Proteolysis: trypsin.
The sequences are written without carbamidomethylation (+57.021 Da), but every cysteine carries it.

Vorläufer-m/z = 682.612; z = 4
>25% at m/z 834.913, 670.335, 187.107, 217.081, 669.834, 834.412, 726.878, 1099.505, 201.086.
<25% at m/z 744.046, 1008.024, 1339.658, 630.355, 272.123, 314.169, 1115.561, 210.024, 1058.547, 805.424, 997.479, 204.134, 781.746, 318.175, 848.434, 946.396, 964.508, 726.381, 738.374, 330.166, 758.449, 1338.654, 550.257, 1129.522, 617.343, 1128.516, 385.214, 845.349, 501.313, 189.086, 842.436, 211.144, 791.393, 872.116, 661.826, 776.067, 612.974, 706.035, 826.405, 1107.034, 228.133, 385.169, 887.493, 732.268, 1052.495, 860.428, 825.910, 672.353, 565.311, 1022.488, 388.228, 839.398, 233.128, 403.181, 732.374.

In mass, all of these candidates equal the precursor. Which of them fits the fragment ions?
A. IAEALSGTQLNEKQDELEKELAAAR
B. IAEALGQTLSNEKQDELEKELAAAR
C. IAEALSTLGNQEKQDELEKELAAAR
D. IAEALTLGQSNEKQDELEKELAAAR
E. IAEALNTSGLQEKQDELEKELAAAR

Pick E, IAEALNTSGLQEKQDELEKELAAAR.

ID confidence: confident
Peaks accounted for:
- AEA internal, 272.123
- b3, 314.169
- b4, 385.214
- y4, 388.228
- y5, 501.313
- y10^2, 565.311
- y6, 630.355
- y18^3, 672.353
- y19^3, 706.035
- y20^3, 744.046
- y7, 758.449
- y21^3, 781.746
- b15-NH3^2, 791.393
- y22^3, 805.424
- y23^3, 848.434
- y24^3, 872.116
- y8, 887.493
- y17^2, 964.508
- y18^2, 1008.024
- y19^2, 1058.547
- y20^2, 1115.561